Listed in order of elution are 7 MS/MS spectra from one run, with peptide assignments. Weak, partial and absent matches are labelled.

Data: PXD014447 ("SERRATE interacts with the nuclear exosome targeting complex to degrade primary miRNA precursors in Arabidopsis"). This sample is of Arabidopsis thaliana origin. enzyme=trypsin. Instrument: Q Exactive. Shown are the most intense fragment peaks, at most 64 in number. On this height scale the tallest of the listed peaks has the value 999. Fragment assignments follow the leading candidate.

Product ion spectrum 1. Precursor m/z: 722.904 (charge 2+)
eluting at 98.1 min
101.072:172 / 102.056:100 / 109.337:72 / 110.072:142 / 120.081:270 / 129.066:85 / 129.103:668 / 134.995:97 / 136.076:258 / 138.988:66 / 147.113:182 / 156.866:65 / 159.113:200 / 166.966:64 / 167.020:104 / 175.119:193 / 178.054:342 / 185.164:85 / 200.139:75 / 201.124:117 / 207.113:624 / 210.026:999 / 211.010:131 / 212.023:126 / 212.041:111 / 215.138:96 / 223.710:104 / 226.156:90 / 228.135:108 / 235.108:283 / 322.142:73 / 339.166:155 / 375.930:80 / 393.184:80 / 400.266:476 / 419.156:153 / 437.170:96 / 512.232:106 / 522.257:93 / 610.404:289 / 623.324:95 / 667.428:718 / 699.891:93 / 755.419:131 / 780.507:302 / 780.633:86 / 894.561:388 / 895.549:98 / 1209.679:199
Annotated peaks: 175.119 is y1 | 400.266 is y3 | 610.404 is y5 | 667.428 is y6 | 780.507 is y7 | 894.561 is y8 | 1209.679 is y11 | 235.108 is b2 | 322.142 is b3 | 437.170 is b4 | 419.156 is b4-H2O | 207.113 is a2 | 200.139 is internal LN-CO | 226.156 is internal PK | 228.135 is internal LN | 120.081 is F immonium
Interpretation: SFSDLNLGPIPKR as its M+1 isotope
How sure: 99%

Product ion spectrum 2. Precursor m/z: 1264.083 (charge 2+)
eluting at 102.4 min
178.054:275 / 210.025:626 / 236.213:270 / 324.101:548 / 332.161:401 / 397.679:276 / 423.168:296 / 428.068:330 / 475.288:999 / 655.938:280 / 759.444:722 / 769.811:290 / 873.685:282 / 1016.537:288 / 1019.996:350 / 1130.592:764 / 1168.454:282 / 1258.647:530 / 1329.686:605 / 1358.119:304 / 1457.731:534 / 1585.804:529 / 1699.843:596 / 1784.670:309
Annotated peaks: 475.288 is y5 | 759.444 is y8 | 1016.537 is y10 | 1130.592 is y11 | 1258.647 is y12 | 1329.686 is y13 | 1457.731 is y14 | 1585.804 is y15 | 1699.843 is y16 | 324.101 is b2 | 423.168 is b3
Interpretation: YC(+57.02)VEQFNQQAQNEQGNIGSIAK as its M+1 isotope
How sure: 50%
Other candidates: YC(+57.02)VEQ(+0.98)FNQQAQNEQGNIGSIAK (40%); YC(+57.02)VEQFN(+0.98)QQAQNEQGNIGSIAK (5%)
Deamidation and a 13C precursor both add about 1 Da.

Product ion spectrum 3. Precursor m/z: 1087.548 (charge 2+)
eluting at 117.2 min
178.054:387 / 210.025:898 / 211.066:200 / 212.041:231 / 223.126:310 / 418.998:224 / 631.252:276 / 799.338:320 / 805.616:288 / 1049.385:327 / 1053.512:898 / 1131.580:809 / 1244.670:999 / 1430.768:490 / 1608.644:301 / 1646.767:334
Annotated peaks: 1131.580 is y11 | 1244.670 is y12 | 1430.768 is y14 | 631.252 is b6
Interpretation: AC(+57.02)AEQALSVLN(+0.98)GTQLGGQSIR
How sure: 40%
Other candidates: something unlisted (60%)

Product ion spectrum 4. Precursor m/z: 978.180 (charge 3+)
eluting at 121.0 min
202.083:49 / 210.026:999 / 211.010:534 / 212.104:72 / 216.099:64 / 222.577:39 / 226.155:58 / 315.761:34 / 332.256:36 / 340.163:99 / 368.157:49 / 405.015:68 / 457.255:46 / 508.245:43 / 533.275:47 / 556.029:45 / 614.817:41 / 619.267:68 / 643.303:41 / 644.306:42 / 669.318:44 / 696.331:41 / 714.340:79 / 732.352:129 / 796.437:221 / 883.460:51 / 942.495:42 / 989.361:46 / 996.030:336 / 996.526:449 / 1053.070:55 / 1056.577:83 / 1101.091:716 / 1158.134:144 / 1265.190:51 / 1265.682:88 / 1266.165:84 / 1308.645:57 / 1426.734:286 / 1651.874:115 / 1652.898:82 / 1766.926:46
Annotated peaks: 457.255 is y5 | 796.437 is y8 | 1056.577 is y10 | 1426.734 is y14 | 1651.874 is y16 | 883.460 is y17^2 | 996.030 is y19^2 | 1101.091 is y21^2 | 1265.190 is y24^2 | 619.267 is b7 | 732.352 is b8 | 942.495 is b10 | 212.104 is b3-H2O | 714.340 is b8-H2O | 216.099 is internal SQ | 226.155 is internal PK | 340.163 is internal PQN | 996.526 is y19^2 13C | 1265.682 is y24^2 13C
Interpretation: ASASSSQLPLPQNPKPSADFLPLEGGPAR
How sure: 90%

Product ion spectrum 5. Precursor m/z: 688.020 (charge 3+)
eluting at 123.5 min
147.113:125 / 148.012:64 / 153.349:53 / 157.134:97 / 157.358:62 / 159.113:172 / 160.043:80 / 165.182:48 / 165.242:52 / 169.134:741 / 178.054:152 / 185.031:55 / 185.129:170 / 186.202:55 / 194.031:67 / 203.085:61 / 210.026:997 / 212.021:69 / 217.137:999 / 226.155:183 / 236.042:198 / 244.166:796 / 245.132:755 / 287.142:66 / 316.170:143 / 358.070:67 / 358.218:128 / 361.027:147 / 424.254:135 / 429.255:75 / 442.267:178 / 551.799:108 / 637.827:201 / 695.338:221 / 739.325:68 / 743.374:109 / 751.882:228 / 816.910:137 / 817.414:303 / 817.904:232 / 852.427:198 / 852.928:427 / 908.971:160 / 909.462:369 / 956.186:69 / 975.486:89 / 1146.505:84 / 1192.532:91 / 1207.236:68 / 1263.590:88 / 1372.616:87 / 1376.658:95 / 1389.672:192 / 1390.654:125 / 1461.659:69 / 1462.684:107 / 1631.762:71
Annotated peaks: 147.113 is y1 | 244.166 is y2 | 442.267 is y4 | 551.799 is y9^2 | 637.827 is y11^2 | 1389.672 is y12 | 695.338 is y12^2 | 751.882 is y13^2 | 852.928 is y15^2 | 909.462 is y16^2 | 245.132 is b2 | 358.218 is b3 | 429.255 is b4 | 226.155 is y2-H2O | 424.254 is y4-H2O | 743.374 is y13-NH3^2 | 217.137 is a2 | 157.134 is internal IA-CO | 185.129 is internal IA | 203.085 is internal AM | 316.170 is internal MIA
Interpretation: LMIAMLN(+0.98)GDERFVEPTPK
How sure: 99%

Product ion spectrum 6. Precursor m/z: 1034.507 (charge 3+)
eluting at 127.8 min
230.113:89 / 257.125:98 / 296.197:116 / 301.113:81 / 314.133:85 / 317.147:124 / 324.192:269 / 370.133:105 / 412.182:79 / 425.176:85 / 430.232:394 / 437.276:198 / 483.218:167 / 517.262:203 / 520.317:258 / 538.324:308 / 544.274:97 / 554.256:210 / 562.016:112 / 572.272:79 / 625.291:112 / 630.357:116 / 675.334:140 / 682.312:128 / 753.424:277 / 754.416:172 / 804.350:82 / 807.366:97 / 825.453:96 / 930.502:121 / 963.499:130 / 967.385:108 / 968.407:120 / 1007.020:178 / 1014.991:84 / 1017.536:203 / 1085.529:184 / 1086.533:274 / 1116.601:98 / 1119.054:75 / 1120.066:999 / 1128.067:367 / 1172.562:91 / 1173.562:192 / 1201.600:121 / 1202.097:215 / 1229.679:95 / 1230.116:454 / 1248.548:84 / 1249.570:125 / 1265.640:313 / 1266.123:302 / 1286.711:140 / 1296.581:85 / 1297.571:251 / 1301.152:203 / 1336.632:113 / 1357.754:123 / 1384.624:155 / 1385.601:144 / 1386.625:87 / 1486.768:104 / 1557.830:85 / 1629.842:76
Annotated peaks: 630.357 is y5 | 930.502 is y8 | 1017.536 is y9 | 1116.601 is y10 | 1229.679 is y11 | 1286.711 is y12 | 1357.754 is y13 | 1486.768 is y14 | 1557.830 is y15 | 963.499 is y19^2 | 1007.020 is y20^2 | 1128.067 is y22^2 | 1201.600 is y23^2 | 1230.116 is y24^2 | 1265.640 is y25^2 | 1301.152 is y26^2 | 572.272 is b7 | 1119.054 is y22-H2O^2 | 412.182 is b5-H2O | 483.218 is b6-H2O | 554.256 is b7-H2O | 625.291 is b8-H2O | 682.312 is b9-H2O | 1384.624 is b15-H2O | 544.274 is a7 | 257.125 is internal GGAA | 301.113 is internal DGGA | 1202.097 is y23^2 13C
Interpretation: SIDGGAAAGFP(+15.99)ESPEAAAEAGLVSGKDNIIDR
How sure: 70%
Other candidates: something unlisted (30%)

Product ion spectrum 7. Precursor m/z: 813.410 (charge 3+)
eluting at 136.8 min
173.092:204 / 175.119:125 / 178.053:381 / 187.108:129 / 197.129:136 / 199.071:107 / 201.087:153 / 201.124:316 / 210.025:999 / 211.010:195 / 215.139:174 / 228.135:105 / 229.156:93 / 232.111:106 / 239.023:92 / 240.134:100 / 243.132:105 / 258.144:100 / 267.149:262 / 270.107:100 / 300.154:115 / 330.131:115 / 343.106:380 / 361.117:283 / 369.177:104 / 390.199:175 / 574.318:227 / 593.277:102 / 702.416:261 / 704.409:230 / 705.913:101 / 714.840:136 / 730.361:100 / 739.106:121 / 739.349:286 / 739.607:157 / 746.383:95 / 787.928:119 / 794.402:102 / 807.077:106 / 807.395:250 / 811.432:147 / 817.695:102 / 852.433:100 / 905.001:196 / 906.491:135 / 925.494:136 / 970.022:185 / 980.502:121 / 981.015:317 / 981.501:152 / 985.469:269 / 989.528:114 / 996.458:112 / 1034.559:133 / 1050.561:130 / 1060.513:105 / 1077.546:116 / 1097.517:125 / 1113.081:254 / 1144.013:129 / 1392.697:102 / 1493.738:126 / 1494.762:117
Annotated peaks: 390.199 is y3 | 574.318 is y5 | 702.416 is y6 | 1392.697 is y11 | 811.432 is y13^2 | 925.494 is y15^2 | 989.528 is y16^2 | 746.383 is y18^3 | 201.087 is b2 | 361.117 is b3 | 258.144 is y2-H2O | 980.502 is y16-H2O^2 | 981.015 is y16-NH3^2 | 343.106 is b3-H2O | 173.092 is a2 | 807.077 is parent-H2O^3 | 807.395 is parent-NH3^3
Interpretation: EAC(+57.02)VQEVKTWDEFIKALNEK as its M+1 isotope
How sure: 99%